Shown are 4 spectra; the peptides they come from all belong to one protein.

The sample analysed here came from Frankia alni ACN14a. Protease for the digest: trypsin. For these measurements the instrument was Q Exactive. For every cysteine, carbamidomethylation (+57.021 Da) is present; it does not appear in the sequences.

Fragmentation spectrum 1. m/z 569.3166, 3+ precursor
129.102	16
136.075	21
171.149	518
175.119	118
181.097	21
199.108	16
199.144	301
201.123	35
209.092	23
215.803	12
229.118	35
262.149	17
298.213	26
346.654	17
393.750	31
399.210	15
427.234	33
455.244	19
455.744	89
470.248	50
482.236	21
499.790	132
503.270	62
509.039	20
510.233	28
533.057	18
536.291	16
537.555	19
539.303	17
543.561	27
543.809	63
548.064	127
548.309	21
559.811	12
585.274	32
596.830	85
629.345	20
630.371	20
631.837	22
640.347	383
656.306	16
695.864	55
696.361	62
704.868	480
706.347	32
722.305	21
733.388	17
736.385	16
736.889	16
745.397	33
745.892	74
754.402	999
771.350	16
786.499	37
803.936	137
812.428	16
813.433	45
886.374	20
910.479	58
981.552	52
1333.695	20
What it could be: {"VVVESGHPDRTGVVVR": "high, 99%"}
Peak identities: y14++ (754.402); a2 (171.149); y13++ (704.868); y12++ (640.347); b2 (199.144); y15++ (803.936); y9++ (499.790); y1 (175.119); y11++ (596.830); y14-NH3++ (745.892); y13-NH3++ (696.361); y14+++ (503.270); y13-H2O++ (695.864); y9-NH3 (981.552); y13+++ (470.248); y7 (786.499); int VE-CO (201.123); int VE (229.118); y14-H2O++ (745.397); y7++ (393.750); b3 (298.213); y12-NH3++ (631.837); b13 (1333.695); y15+++ (536.291); y10-NH3++ (559.811)

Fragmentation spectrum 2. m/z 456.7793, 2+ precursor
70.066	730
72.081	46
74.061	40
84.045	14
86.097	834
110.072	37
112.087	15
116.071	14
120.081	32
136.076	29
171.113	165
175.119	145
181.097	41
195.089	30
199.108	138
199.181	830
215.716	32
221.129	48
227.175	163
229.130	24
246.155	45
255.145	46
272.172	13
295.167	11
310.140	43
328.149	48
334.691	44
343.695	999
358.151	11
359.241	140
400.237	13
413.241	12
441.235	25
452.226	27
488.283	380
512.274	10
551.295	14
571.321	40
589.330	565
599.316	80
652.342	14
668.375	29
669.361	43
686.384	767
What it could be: {"LLPTEIAR": "high, 99%"}
Peak identities: y6++ (343.695); imm. L/I (86.097); a2 (199.181); y6 (686.384); imm. P (70.066); y5 (589.330); y4 (488.283); int PT-CO (171.113); b2 (227.175); y1 (175.119); y3 (359.241); int PT (199.108); int PTE (328.149); y2 (246.155); y6-H2O++ (334.691); int PTE-H2O (310.140); y6-NH3 (669.361); int PT-H2O (181.097); y5-H2O (571.321); imm. T (74.061); y6-H2O (668.375); int LPTE (441.235); y2-NH3 (229.130); imm. R-NH3 (112.087); imm. E-H2O (84.045); y7++ (400.237); y5++ (295.167); int PTEIA (512.274)

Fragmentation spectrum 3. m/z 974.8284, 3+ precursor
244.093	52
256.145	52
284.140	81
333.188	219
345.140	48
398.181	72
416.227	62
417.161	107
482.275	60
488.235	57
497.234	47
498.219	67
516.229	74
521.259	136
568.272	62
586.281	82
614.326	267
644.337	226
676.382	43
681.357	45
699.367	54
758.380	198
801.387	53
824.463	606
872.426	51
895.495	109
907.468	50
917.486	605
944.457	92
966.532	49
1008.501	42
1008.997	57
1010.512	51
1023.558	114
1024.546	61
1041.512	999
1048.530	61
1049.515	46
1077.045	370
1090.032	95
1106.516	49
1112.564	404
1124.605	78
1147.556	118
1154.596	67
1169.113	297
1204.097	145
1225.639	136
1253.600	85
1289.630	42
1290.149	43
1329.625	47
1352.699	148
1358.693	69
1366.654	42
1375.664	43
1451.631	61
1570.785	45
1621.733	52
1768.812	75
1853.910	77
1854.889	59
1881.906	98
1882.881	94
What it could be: {"ASADQLLAGFDPLRDPMTGAAPIPTPGSR": "high, 99%"}
Peak identities: y8 (824.463); y18++ (917.486); y22++ (1112.564); y21++ (1077.045); y23++ (1169.113); y6 (614.326); y14 (1352.699); y24++ (1225.639); y11 (1023.558); y9 (895.495); b18-H2O (1881.906); b22-NH3++ (1090.032); b6 (586.281); y12 (1124.605); y4 (416.227); b6-H2O (568.272); y20++ (1048.530); int DPLR (482.275); b7 (699.367); int DQ (244.093); y10 (966.532); b4 (345.140); b15 (1570.785); b7-H2O (681.357)

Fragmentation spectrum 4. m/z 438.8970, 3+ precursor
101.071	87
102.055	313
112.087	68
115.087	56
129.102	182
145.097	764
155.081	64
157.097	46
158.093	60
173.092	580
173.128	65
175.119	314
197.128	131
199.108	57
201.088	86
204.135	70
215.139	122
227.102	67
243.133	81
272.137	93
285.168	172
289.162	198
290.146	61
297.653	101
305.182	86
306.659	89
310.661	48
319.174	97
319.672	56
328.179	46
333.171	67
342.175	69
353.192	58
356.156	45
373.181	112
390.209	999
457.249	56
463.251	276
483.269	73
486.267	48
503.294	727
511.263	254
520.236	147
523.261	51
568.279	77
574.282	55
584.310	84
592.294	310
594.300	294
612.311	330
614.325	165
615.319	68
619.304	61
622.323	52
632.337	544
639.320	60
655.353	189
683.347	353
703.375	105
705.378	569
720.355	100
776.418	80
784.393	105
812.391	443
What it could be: {"AGRPETAEITNR": "high, 99%"}
Peak identities: y3 (390.209); int TA-CO (145.097); y4 (503.294); int TA (173.092); y5 (632.337); b8 (812.391); b7 (683.347); b6 (612.311); y1 (175.119); imm. E (102.055); b6-H2O (594.300); b5 (511.263); y2 (289.162); a7 (655.353); b3 (285.168); y5-H2O (614.325); int IT-H2O (197.128); int IT (215.139); y3-NH3 (373.181); y6 (703.375); a8 (784.393); b6-H2O++ (297.653); y2-NH3 (272.137); b6++ (306.659); a2 (101.071); int AE (201.088); int EI (243.133); a5 (483.269); b7++ (342.175); imm. R-NH3 (112.087); b7-H2O++ (333.171); int PE (227.102); int TA-H2O (155.081); y1-NH3 (158.093); int PE-CO (199.108); y11++ (622.323); y4-NH3 (486.267)

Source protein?
FHA domain-containing protein (FRAAL6296, Q0RCA8).

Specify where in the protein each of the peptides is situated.
VVVESGHPDRTGVVVR (24-39), AGRPETAEITNR (49-60), LLPTEIAR (144-151), ASADQLLAGFDPLRDPMTGAAPIPTPGSR (203-231).

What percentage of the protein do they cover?
65 of its 527 residues (12%).